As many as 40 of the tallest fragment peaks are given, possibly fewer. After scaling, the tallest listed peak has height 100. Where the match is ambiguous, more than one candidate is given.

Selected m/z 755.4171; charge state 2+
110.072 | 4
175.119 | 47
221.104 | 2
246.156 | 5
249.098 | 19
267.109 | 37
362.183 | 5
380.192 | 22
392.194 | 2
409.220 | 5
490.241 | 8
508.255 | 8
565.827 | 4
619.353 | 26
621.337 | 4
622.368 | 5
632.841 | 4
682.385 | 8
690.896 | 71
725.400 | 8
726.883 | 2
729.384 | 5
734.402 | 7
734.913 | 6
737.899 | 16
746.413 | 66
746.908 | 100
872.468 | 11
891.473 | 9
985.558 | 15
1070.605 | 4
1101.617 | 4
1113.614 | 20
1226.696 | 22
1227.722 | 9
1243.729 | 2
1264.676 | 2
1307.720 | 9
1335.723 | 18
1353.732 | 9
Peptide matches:
1. EHLQLNRPIYAR, high, 99%
Modified residues: none
Chemical formula: C67H108N22O18
Monoisotopic mass: 1508.8212 Da
Precursor error: -1.0 ppm
Share of listed intensity explained: 89%
Cleavages seen: 9 of 11
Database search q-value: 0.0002
Measured neutral mass: 1508.820 Da
Annotated peaks: 110.072 immonium H, 175.119 y1, 246.156 y2, 249.098 b2-H2O, 267.109 b2, 362.183 b3-H2O, 380.192 b3, 392.194 y3-NH3, 409.220 y3, 490.241 b4-H2O, 508.255 b4, 565.827 y9++, 619.353 y5, 621.337 b5, 622.368 y10++, 632.841 b10++, 682.385 y11-NH3++, 690.896 y11++, 746.413 p-H2O++, 746.908 p-NH3++, 872.468 y7-NH3, 891.473 b7, 985.558 y8-NH3, 1101.617 b9, 1113.614 y9-NH3, 1226.696 y10-NH3, 1243.729 y10, 1264.676 b10, 1307.720 a11, 1335.723 b11

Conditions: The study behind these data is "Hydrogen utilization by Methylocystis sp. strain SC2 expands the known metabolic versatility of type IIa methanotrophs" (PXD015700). The sample is from Methylocystis hydrogenophila. Experimental condition: strain: SC2; material: cells. Peptides were generated by digestion with trypsin. Note that the instrument was Q Exactive.